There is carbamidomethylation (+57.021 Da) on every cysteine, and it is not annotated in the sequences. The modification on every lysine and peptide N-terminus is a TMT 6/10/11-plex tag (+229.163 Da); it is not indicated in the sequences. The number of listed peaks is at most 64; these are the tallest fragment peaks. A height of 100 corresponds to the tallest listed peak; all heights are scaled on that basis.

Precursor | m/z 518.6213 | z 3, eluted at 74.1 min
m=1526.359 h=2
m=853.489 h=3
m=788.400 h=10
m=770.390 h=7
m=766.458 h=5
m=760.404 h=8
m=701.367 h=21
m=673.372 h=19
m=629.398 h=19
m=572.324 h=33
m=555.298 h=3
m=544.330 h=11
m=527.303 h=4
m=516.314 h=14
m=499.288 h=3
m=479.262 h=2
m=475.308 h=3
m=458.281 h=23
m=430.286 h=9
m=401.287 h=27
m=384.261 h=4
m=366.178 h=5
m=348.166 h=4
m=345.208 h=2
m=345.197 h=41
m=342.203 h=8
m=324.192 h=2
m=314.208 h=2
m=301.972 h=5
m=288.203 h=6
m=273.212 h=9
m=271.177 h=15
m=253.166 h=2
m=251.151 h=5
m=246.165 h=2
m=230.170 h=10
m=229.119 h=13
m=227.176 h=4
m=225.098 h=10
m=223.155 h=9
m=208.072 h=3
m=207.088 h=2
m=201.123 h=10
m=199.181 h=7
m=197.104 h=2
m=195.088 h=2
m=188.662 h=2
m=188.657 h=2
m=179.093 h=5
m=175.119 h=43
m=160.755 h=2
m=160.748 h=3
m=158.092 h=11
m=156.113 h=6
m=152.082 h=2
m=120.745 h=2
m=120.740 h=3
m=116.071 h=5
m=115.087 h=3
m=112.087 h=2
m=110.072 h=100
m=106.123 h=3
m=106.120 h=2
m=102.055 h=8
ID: DLNESHLDLLR (99%)
Mods: only the fixed ones | Formula: C64[13C]4H113N18[15N]O22 | Precursor error: +0.6 ppm | Explained intensity: 87% | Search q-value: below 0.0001 | Source protein: m7GpppX diphosphatase (Dcps, Q9VNH5) | Order not shown by the fragments: none
Fragment annotation:
- 110.072: H immonium
- 175.119: y1
- 345.197: b1
- 572.324: b3
- 401.287: y3
- 458.281: b2
- 701.367: b4
- 629.398: y5
- 673.372: a4
- 271.177: y2-NH3
- 516.314: y4
- 229.119: internal LD
- 158.092: y1-NH3
- 544.330: a3
- 788.400: b5
- 201.123: internal LD-CO
- 225.098: internal SH
- 230.170: intact tag
- 223.155: internal HL-CO
- 430.286: a2
- 342.203: internal LDL
- 760.404: a5
- 102.055: E immonium
- 770.390: b5-H2O
- 199.181: internal LL-CO
- 288.203: y2
- 766.458: y6
- 366.178: internal HLD
- 251.151: internal HL
- 384.261: y3-NH3
- 227.176: internal LL
- 499.288: y4-NH3
- 853.489: y7
- 555.298: b3-NH3
- 112.087: R-NH3 immonium
- 197.104: internal SH-CO
- 207.088: internal SH-H2O
- 479.262: internal HLDL

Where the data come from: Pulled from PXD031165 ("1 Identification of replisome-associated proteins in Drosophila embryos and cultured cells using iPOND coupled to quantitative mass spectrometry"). Taxon: Drosophila melanogaster. The sample: material: whole embryos; time: 3-5 h after egg laying (post-MZT); extract: iPOND streptavidin pull-down of EdU-labelled nascent chromatin; multiplexed conditions: EdU pulse and thymidine chase replicates. Enzyme: trypsin. Precursor fragmentation: HCD.